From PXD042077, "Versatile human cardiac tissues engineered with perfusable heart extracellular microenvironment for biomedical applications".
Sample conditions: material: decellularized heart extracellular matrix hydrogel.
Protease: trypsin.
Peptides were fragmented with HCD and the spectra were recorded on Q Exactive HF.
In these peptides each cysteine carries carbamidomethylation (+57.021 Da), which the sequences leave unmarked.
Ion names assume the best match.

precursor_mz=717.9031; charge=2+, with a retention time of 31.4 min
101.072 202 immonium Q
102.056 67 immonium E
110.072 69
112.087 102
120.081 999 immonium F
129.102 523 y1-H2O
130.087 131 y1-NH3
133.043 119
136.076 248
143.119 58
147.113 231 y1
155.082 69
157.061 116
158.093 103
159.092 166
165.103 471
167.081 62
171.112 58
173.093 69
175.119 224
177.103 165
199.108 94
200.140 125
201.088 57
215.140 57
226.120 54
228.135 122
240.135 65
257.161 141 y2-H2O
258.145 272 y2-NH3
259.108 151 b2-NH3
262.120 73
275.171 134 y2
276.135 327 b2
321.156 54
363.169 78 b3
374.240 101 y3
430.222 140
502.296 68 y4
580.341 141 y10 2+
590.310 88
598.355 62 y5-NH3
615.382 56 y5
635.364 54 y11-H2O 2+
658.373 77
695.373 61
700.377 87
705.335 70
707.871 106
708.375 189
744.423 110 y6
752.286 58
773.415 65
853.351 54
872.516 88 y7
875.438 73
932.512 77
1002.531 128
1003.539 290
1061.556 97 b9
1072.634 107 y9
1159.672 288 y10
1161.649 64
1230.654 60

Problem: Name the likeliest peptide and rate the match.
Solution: FQSSLKELQVQK
Confidence: almost certain, 99%
Alternatives: none found